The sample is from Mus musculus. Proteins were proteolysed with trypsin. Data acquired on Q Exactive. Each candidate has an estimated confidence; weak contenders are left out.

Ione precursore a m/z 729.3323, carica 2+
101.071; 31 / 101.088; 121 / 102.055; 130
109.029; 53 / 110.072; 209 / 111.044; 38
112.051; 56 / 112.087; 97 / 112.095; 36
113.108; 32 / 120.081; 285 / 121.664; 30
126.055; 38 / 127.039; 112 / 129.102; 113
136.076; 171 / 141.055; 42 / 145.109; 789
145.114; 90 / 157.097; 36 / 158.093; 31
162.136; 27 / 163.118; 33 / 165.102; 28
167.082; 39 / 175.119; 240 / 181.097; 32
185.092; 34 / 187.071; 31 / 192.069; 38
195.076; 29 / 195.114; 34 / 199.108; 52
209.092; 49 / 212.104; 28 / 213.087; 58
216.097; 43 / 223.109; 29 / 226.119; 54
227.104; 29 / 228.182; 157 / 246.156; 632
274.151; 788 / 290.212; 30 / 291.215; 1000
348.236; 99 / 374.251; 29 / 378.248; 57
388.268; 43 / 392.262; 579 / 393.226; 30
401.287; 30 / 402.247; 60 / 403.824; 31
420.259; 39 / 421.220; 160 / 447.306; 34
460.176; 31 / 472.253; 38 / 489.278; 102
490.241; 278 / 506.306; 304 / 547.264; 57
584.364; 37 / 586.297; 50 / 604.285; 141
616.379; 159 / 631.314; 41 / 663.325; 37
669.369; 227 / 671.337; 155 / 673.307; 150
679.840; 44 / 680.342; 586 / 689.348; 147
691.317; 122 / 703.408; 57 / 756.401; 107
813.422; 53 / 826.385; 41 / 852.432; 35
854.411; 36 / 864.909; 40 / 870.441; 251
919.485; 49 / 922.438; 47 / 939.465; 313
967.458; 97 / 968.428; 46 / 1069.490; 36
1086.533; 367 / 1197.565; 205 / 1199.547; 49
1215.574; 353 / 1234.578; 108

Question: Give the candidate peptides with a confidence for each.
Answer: [iTRAQ4plex]-EFS[Phospho]GGSYNTK[iTRAQ4plex] [99%]

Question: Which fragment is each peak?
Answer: y1 = 291.215, y2 = 392.262, y3 = 506.306, y4 = 669.369, y5 = 756.401, y6 = 813.422, y7 = 870.441, b1 = 274.151, b2 = 421.220, y2-H2O = 374.251, y3-NH3 = 489.278, y7-H2O = 852.432, y8-H3PO4 = 939.465, y9-H3PO4 = 1086.533, b3-H3PO4 = 490.241, b4-H3PO4 = 547.264, b5-H3PO4 = 604.285, b6-H3PO4 = 691.317, b8-H3PO4 = 968.428, a1 = 246.156, a2 = 393.226, precursor-H3PO4^2 = 680.342, int(NT) = 216.097, immonium E = 102.055, immonium F = 120.081, immonium Y = 136.076, tag ion = 145.109

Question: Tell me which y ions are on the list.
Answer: y1, y2, y3, y4, y5, y6 and y7.

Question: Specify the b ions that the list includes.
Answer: b1 and b2.

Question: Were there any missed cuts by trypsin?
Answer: Missed cleavages: none.